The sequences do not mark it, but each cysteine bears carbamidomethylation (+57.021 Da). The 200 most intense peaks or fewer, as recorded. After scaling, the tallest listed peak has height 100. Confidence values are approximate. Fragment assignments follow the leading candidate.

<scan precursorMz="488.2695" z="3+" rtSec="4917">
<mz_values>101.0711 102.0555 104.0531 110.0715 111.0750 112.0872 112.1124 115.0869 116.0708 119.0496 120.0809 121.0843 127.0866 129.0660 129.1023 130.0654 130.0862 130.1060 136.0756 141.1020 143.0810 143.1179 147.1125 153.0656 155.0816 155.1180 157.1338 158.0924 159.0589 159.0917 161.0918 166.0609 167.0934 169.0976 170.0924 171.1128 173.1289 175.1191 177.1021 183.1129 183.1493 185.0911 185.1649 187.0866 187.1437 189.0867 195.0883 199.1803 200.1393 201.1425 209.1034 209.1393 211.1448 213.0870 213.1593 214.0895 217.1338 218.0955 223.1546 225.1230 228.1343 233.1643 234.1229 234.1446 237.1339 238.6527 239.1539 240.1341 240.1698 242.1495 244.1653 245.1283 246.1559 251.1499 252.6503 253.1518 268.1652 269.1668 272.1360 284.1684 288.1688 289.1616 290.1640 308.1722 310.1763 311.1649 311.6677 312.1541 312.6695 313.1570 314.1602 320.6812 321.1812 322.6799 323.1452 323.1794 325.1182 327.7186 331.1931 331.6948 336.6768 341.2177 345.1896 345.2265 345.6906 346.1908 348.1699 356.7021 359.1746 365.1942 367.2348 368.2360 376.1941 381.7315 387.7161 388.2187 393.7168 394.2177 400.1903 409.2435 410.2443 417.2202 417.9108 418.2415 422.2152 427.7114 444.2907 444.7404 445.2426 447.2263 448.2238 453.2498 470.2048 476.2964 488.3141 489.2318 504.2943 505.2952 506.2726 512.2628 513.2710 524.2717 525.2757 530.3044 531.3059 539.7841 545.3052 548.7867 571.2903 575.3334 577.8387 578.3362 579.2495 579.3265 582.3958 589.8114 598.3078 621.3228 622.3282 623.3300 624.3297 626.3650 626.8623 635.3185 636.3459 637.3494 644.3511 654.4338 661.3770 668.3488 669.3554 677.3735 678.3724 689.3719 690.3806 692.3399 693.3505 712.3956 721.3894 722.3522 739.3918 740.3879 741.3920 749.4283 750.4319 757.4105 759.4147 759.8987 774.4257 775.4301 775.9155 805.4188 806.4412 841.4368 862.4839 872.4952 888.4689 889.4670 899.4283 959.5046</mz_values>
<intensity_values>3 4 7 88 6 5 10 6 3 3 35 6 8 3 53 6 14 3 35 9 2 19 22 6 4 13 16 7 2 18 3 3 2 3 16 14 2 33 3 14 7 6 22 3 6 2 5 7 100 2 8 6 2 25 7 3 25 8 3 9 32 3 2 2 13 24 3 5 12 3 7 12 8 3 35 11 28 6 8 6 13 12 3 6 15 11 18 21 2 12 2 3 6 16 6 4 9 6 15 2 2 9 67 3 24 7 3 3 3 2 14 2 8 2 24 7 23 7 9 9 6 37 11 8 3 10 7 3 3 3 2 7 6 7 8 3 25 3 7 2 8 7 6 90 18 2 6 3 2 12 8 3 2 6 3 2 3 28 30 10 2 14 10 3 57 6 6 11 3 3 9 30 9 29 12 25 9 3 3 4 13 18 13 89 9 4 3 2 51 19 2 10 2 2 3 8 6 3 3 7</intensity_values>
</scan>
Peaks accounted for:
101.0711 imm Q
110.0715 imm H
111.0750 imm H 13C
112.0872 imm R-NH3
112.1124 a1
120.0809 imm F
121.0843 imm F 13C
158.0924 y1-NH3
175.1191 y1
240.1698 a2
252.6503 b4++
253.1518 b4++ 13C
268.1652 b2
269.1668 b2 13C
272.1360 y2-NH3
288.1688 b5++
289.1616 y2
290.1640 y2 13C
308.1722 internal-VHA
323.1452 internal-HAN
336.6768 b6-NH3++
345.1896 b6++
345.6906 b6++ 13C
346.1908 b6++ 13C2
365.1942 internal-QVH
367.2348 b3
368.2360 b3 13C
387.7161 y6++
388.2187 y6++ 13C
393.7168 b7++
394.2177 b7++ 13C
400.1903 y3-NH3
417.2202 y3
422.2152 internal-VHAN
444.7404 y7++
445.2426 y7++ 13C
476.2964 a4
504.2943 b4
505.2952 b4 13C
530.3044 y4
531.3059 y4 13C
548.7867 y9++
575.3334 b5
589.8114 y10-NH3++
661.3770 a6
677.3735 y5
678.3724 y5 13C
689.3719 b6
690.3806 b6 13C
774.4257 y6
775.4301 y6 13C
888.4689 y7
889.4670 y7 13C
959.5046 y8
Peptide call: (+26)-IQVHANPFLQNR, 85%; or something unlisted, 15%
Modified residues: an acetaldehyde adduct on the N-terminus
Calculated monoisotopic mass: 1461.7841 Da
Error: +1.8 ppm
Share of listed intensity explained: 39%
Cleavages seen: 10 of 11
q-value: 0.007
Protein: Vitellogenin (NEMVEDRAFT_v1g205229, A7S177)
Residues: 1439-1450
Order not shown by the fragments: I1-Q2

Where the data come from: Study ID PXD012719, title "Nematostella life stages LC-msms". In terms of species, the sample is from Nematostella vectensis. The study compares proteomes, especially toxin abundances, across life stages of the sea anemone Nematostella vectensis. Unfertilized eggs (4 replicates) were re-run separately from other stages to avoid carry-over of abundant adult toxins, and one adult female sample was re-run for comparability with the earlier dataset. Protease: trypsin. Instrument used: Q Exactive. Fragmentation used: HCD.